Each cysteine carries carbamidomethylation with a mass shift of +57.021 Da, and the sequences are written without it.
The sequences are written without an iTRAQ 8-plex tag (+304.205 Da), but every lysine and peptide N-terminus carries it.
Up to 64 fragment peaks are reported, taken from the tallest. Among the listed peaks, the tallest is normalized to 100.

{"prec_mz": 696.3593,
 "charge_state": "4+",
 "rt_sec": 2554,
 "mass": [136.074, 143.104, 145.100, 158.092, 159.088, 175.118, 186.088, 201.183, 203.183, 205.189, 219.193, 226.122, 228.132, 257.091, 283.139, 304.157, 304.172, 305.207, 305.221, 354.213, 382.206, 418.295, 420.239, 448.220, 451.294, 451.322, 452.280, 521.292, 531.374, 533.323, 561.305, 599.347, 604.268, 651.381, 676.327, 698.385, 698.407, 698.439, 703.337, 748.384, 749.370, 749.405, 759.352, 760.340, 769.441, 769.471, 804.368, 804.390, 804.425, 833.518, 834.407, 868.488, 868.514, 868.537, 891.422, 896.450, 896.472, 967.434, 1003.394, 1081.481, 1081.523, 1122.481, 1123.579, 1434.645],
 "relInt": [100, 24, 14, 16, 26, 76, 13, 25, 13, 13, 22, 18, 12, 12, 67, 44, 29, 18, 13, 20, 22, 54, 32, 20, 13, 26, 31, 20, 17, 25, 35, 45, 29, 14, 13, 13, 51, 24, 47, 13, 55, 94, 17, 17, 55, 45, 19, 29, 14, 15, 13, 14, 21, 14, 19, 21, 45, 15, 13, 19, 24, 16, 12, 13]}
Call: FFVAVPGQVVSPQSGSGGTDLTGDR
Estimated confidence: 99%
Modified residues: only the fixed ones | Precursor mass error: -5.7 ppm | Explained intensity: 31% | Bond coverage: 13 of 24 | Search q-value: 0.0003 | Protein: Sperm associated antigen 9 (SPAG9, A0ABI7Y9C1) | Species: Felis catus | Order not shown by the fragments: P6-V10, S11-Q13, S14-S16, G18-T19, T22-D24
What each peak is: y1 +R at 175.118; y4 +TGD at 448.220; y5 +L at 561.305; y6 +D at 676.327; y8 +GT at 834.407; y9 +G at 891.422; y12 +SGS at 1122.481; y15 +SPQ at 1434.645; b1 +F at 452.280; b2 +F at 599.347; b3 +V at 698.407; b4 +A at 769.441; b5 +V at 868.514; y1-NH3 at 158.092; y7-H2O at 759.352; y7-NH3 at 760.340; internal PGQ at 283.139; internal VPGQ at 382.206

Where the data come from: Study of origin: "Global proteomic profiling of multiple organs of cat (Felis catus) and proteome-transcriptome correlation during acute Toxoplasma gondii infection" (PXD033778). Organism of origin: Felis catus. Experimental condition: time: 7 days post-infection. Proteolytic enzyme: trypsin. The instrument used was TripleTOF 5600.